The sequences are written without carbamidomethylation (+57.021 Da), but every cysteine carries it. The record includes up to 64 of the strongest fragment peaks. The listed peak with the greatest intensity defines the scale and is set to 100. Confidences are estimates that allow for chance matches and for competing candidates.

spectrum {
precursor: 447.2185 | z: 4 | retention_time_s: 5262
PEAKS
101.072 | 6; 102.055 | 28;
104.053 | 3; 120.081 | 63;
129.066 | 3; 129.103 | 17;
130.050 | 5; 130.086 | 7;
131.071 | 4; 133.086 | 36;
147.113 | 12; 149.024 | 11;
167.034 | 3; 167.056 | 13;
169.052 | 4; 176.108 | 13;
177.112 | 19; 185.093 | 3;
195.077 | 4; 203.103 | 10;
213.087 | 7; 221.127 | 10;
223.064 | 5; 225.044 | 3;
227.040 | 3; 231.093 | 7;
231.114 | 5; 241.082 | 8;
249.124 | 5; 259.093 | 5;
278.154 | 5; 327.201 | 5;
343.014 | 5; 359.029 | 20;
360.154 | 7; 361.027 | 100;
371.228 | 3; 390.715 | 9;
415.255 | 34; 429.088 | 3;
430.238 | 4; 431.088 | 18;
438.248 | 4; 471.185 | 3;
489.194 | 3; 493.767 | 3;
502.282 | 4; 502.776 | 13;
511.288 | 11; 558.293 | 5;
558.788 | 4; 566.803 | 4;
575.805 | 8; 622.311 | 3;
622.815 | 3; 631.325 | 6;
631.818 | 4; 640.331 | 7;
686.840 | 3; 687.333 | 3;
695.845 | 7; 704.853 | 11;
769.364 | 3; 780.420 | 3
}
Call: FTEEEEQLSRKMMK (99%)
Mods: none; Formula: C75H124N20O26S2; Monoisotopic mass: 1784.8437 Da; Mass error: +0.7 ppm; Bonds covered: 8 of 13; Precursor neutral mass: 1784.845 Da; Residues the ladder does not order: F1-T2, Q7-L8, S9-M12
Assigned peaks: 101.07 Imm-Q; 102.06 Imm-E; 104.05 Imm-M; 120.08 Imm-F; 129.10 y1-H2O; 130.09 y1-NH3; 147.11 y1; 221.13 a2; 231.11 b2-H2O; 249.12 b2; 278.15 y2; 360.15 b3-H2O; 390.72 y6++; 438.25 y7-H2O++; 489.19 b4-H2O; 502.28 y8-H2O++; 502.78 y8-NH3++; 511.29 y8++; 566.80 y9-H2O++; 575.81 y9++; 631.33 y10-H2O++; 631.82 y10-NH3++; 640.33 y10++; 695.85 y11-H2O++; 704.85 y11++; 769.36 y12++; 780.42 y6

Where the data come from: This sample is of Homo sapiens origin. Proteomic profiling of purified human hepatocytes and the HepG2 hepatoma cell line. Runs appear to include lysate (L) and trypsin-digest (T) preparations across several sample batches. The sample: method: Q Exactive, LC-MS/MS. The protease used was trypsin. Fragmentation technique: HCD.